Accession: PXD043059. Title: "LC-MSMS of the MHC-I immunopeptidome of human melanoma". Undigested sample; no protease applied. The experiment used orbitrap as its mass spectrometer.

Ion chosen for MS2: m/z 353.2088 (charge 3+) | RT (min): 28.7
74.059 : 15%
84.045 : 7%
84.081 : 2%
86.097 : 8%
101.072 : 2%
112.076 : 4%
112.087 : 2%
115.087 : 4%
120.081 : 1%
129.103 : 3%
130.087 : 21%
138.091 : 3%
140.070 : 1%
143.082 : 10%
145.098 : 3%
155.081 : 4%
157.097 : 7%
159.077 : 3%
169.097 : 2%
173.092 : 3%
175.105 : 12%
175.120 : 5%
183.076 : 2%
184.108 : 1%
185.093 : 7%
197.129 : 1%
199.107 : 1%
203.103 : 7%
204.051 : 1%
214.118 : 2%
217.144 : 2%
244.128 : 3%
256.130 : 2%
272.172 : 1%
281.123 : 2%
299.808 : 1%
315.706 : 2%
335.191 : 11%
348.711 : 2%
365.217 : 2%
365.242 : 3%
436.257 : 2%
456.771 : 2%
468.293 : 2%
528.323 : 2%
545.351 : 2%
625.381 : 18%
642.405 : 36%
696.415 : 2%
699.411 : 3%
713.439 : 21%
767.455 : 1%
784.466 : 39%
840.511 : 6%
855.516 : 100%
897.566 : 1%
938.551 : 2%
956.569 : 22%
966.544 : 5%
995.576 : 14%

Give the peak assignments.
y1 +R = 175.120, y4 +TLR = 545.351, y5 +P = 642.405, y6 +A = 713.439, y7 +A = 784.466, y8 +A = 855.516, y9 +T = 956.569, b2 +TT = 203.103, y4-NH3 = 528.323, y5-NH3 = 625.381, y6-NH3 = 696.415, y6-NH3++ = 348.711, y7-NH3 = 767.455, y9-H2O = 938.551, b2-H2O = 185.093, b3-H2O = 256.130, a1 = 74.059, a2 = 175.105, internal AA-CO = 115.087, internal AA = 143.082, internal TA-CO = 145.098, internal TA-H2O = 155.081, internal AP = 169.097, internal TA = 173.092, internal PT = 199.107, internal AAA = 214.118, internal TAA = 244.128, internal PTLR = 468.293, immonium L/I = 86.097, immonium R-NH3 = 112.087

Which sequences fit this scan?
TTAAAPTLRR
Conf.: very high
Alternatives: none

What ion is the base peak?
That's y8 at m/z 855.516, in other words the last 8 residues (AAAPTLRR), charge 1+.

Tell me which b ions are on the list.
b2.

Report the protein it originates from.
Uncharacterized protein C19orf47 (C19orf47, Q8N9M1), residues 322 to 331.

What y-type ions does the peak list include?
y1, y4, y5, y6, y7, y8 and y9.